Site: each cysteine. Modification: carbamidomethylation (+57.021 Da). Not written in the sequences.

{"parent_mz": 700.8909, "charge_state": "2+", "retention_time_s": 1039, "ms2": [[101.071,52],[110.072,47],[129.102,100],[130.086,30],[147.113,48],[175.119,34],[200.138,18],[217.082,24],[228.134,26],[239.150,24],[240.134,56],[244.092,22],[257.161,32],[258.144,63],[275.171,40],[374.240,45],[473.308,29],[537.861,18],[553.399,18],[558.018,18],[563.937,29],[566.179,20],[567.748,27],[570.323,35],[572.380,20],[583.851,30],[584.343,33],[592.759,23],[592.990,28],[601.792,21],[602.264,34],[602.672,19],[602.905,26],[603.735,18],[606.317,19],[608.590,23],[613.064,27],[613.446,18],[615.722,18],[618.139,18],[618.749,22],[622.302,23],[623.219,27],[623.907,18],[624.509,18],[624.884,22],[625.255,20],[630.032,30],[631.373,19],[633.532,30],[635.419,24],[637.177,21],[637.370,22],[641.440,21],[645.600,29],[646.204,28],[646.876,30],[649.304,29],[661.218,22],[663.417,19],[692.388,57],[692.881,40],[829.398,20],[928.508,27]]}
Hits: {"TDQKENIVVVQK": "secure, 99%"}
Formula: C60H105N17O21
Theoretical neutral mass: 1399.7671 Da
Precursor mass error: +0.1 ppm
Explained intensity: 31%
Order not shown by the fragments: T1-D2, Q3-I7
Peak labels:
  147.113 y1
  275.171 y2
  374.240 y3
  473.308 y4
  572.380 y5
  217.082 b2
  829.398 b7
  129.102 y1-H2O
  130.086 y1-NH3
  257.161 y2-H2O
  258.144 y2-NH3
  583.851 y10-H2O²⁺
  584.343 y10-NH3²⁺
  101.071 imm. Q

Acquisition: The protease used was trypsin. Recorded with HCD fragmentation (instrument: Q Exactive HF).